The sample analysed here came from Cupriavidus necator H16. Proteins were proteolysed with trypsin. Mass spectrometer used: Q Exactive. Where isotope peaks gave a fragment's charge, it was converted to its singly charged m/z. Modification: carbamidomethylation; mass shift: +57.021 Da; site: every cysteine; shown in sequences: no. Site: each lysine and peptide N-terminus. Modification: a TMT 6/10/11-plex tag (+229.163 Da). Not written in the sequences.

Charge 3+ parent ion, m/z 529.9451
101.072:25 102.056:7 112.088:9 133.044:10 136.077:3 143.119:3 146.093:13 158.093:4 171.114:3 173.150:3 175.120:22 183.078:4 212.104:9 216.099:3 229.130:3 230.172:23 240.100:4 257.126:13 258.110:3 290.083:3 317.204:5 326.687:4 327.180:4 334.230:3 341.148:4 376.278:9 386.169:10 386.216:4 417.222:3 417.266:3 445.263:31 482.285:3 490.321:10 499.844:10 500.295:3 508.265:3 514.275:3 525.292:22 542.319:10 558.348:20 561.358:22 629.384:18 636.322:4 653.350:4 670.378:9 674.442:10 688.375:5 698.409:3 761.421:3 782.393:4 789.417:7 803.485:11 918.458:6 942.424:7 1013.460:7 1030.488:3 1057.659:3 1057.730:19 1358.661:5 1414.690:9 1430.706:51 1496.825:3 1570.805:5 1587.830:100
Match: SQIACQ(+0.98)QPNRR (prob. 98%)
Molecular formula: C61[13C]4H111N22[15N]O21S
Calculated monoisotopic mass: 1586.8150 Da
Error: -1.0 ppm
Share of listed intensity explained: 56%
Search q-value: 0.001
Neutral mass: 1586.813 Da
Residues the ladder does not order: P8-R10
Fragment assignments: 101.072: Imm-Q; 112.088: Imm-R-NH3; 133.044: Imm-C(cam); 158.093: y1-NH3+; 175.120: y1+; 230.172: cleaved tag; 317.204: b1+; 327.180: y5-NH3++; 417.266: a2+; 445.263: b2+; 525.292: y4-NH3+; 542.319: y4+; 558.348: b3+; 629.384: b4+; 636.322: y10++; 653.350: y5-NH3+; 670.378: y5+; 761.421: a5+; 782.393: y6-NH3+; 789.417: b5+; 918.458: b6+; 942.424: y7-NH3+; 1013.460: y8-NH3+; 1030.488: y8+; 1587.830: parent+